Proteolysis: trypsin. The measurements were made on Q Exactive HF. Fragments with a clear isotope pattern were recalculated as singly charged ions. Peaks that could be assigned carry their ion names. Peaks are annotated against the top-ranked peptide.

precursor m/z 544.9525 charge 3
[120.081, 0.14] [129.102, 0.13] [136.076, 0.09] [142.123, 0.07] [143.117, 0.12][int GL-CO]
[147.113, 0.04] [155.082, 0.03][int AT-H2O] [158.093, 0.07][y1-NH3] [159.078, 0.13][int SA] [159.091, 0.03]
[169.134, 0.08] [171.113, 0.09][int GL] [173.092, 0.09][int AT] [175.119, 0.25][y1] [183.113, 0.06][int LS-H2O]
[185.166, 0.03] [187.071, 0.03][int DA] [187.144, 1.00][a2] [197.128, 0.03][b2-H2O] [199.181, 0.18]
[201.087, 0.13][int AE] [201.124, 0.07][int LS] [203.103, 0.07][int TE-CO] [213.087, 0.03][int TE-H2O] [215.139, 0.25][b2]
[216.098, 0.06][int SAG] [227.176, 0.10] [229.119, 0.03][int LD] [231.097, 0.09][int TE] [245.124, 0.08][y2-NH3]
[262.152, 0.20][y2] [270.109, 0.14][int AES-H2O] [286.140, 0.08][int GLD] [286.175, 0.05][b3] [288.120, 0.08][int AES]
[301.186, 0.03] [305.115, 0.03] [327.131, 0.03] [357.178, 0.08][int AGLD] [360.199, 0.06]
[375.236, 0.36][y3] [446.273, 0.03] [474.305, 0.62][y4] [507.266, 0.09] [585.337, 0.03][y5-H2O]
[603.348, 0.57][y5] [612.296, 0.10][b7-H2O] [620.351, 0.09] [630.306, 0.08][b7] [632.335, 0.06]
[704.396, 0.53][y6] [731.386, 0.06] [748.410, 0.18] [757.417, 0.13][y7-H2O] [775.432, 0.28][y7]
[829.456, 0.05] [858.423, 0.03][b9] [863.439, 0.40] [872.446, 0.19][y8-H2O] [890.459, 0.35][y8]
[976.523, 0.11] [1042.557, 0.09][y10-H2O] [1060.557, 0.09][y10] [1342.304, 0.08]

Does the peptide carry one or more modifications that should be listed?
No, none to report.

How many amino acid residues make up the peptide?
Peptide length = 16 residues.

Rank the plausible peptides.
* TIAESAGLDATEVLSR	confident, 99%

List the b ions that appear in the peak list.
b2, b3, b7 and b9.

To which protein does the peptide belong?
T-complex protein 1 subunit theta (BJF96_g9963, A0AA44W8B7), residues 451 to 466 (not unique: other genes encoding it, 1).

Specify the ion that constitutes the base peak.
m/z 187.144 is assigned as a2, that is, the first 2 residues (TI), charge 1+, minus CO.